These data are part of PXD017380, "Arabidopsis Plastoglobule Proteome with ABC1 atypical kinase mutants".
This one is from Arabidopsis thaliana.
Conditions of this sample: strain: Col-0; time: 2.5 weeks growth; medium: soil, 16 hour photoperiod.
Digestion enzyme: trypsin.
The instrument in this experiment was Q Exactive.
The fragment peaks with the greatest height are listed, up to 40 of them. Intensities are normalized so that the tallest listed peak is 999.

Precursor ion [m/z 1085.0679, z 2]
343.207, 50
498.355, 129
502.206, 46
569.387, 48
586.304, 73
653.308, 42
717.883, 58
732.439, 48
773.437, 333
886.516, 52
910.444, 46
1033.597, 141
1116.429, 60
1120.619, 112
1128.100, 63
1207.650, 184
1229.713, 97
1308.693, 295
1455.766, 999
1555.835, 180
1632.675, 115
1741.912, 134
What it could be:
1. SDLIDAVFTSSFIPGYLAPR	0.90
Modifications: none; Chemical formula: C101H153N23O30; Calculated monoisotopic mass: 2168.1154 Da; Precursor error: +2.7 ppm; Organism: Arabidopsis thaliana; Measured neutral mass: 2168.121 Da
Marked peaks: 1455.766 -> y13; 773.437 -> y7; 1308.693 -> y12; 1207.650 -> y11; 1033.597 -> y9; 1120.619 -> y10; 886.516 -> y8; 343.207 -> y3